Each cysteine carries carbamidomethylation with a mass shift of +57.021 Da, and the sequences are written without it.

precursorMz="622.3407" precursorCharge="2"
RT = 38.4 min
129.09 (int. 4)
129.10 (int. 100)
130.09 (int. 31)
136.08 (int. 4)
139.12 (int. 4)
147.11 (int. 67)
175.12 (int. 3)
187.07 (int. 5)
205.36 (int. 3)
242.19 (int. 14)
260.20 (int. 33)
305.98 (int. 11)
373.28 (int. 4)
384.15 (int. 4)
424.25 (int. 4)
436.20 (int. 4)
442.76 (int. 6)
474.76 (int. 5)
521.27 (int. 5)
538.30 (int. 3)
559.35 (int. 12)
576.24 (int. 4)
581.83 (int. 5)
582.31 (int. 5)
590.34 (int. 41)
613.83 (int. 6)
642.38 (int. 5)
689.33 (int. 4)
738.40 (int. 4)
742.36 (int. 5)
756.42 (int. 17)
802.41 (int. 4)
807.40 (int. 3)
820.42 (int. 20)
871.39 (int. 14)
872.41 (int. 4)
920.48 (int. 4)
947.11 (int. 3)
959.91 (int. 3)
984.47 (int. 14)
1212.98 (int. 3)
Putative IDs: {"[-17.0265]-QALKNM[+15.9949]GEILK": 0.99}
Modifications: cyclisation to pyroglutamate on the N-terminus and oxidation on M6
Formula: C54H94N14O17S
Precursor mass error: +2.1 ppm
Bonds covered: 8 of 10
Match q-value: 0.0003
Organism: Homo sapiens
Observed mass: 1242.667 Da
Annotated peaks:
- y1, 147.11
- y2, 260.20
- y3, 373.28
- y5, 559.35
- y7, 820.42
- y8²⁺, 474.76
- b4, 424.25
- b5, 538.30
- b7, 742.36
- b8, 871.39
- b8²⁺, 436.20
- b9, 984.47
- y1-H2O, 129.10
- y1-NH3, 130.09
- y2-H2O, 242.19
- y6-CH4SO, 642.38
- y7-CH4SO, 756.42
- y7-H2O, 802.41
- y8-CH4SO²⁺, 442.76
- b5-NH3, 521.27
- b8-CH4SO, 807.40
- b9-CH4SO, 920.48
- parent-CH4SO²⁺, 590.34
- parent-NH3²⁺, 613.83
- GE internal, 187.07

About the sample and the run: The sample analysed here came from Homo sapiens. Protease for the digest: trypsin. Instrument used: Q Exactive HF.